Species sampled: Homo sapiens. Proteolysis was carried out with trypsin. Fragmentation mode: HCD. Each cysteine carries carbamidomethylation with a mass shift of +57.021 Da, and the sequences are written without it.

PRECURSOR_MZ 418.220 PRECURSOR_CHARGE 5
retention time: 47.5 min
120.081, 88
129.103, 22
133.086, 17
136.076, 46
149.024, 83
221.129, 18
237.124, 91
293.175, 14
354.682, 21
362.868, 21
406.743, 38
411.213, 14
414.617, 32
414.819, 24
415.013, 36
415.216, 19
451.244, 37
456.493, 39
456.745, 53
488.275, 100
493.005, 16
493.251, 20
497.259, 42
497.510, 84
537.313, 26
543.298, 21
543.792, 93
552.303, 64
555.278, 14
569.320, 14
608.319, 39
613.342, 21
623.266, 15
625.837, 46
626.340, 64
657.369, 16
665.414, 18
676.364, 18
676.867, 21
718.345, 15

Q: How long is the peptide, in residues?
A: Residue count: 16.

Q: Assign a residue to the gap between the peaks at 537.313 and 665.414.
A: The gap amounts to 128.101; the matching residue is lysine (K) at residue mass 128.095.

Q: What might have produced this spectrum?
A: TYDKDITFQYFKSFKR (near certain, 99%)

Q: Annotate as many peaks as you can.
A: imm F at 120.081; imm Y at 136.076; a2 at 237.124; y6(2+) at 406.743; p-H2O(5+) at 414.617; p-NH3(5+) at 414.819; y10(3+) at 451.244; y7(2+) at 488.275; y4 at 537.313; y8-H2O(2+) at 543.298; y8-NH3(2+) at 543.792; y8(2+) at 552.303; y14(3+) at 608.319; b5 at 623.266; y9(2+) at 625.837; y9(2+) 13C at 626.340; y5 at 665.414; y10(2+) at 676.364; y10(2+) 13C at 676.867; b6-H2O at 718.345

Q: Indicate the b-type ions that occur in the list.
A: b5.

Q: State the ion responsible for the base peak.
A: That's y7(2+) at m/z 488.275, in other words the last 7 residues (YFKSFKR), charge 2+.

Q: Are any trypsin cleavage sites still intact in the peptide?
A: 3 missed: after K4, K12 and K15.

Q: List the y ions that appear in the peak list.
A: y4, y5, y6, y7, y8, y9, y10 and y14.